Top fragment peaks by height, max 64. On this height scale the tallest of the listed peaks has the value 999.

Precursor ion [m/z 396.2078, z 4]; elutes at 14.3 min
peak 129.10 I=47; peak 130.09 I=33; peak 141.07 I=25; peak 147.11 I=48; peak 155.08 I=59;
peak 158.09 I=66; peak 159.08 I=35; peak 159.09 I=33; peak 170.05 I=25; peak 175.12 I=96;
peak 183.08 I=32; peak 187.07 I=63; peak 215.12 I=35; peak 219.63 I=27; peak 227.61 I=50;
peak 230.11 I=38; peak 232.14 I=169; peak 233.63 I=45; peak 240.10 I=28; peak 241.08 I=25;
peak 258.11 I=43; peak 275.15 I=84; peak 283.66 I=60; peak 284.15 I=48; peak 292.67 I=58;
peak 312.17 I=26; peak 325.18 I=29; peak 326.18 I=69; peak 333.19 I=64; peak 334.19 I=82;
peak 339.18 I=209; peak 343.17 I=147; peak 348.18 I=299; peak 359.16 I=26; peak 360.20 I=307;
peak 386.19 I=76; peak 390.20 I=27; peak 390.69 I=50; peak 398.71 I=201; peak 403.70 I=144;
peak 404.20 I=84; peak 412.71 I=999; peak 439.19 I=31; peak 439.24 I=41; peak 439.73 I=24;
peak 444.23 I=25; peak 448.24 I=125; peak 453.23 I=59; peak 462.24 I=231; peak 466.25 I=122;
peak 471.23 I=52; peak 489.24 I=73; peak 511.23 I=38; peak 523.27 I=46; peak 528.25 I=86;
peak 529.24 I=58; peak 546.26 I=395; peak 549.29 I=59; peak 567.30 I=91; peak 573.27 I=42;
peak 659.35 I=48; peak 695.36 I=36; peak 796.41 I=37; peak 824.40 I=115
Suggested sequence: RATHTQEVLGEQGR
ID confidence: 99%
Not ruled out: none found
Elemental formula: C64H108N24O23; Precursor mass error: +0.1 ppm; Intensity explained: 77%; Cleavages seen: 10 of 13; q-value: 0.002; Protein: 40S ribosomal protein S3 (FUG_LOCUS465452, A0A2H3HTA7); Protein's organism: Gibberella zeae; Precursor neutral mass: 1580.802 Da; Termini: one end was not made by the enzyme
Peak labels:
y1 175.12
y2 232.14
y3 360.20
y4 489.24
y5 546.26
y6 659.35
b4 466.25
b4++ 233.63
b5 567.30
b5++ 284.15
b6 695.36
b6++ 348.18
b7 824.40
b7++ 412.71
b8++ 462.24
y1-NH3 158.09
y2-NH3 215.12
y3-NH3 343.17
y4-H2O 471.23
y5-H2O 528.25
y5-NH3 529.24
b3-NH3 312.17
b4-H2O 448.24
b5-H2O 549.29
b5-H2O++ 275.15
b6-H2O++ 339.18
b7-H2O++ 403.70
b7-NH3++ 404.20
b8-H2O++ 453.23
a7 796.41
internal-GE-CO 159.08
internal-GE 187.07
internal-TQ 230.11
internal-QE-H2O 240.10
internal-QE 258.11
internal-TQE 359.16

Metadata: The sample was obtained from Fusarium graminearum. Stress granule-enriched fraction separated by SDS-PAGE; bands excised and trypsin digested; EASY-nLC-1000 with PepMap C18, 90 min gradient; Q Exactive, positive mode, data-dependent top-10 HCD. Sample conditions: extract: stress granule-enriched fraction. Cleaved with trypsin. Measured on Q Exactive.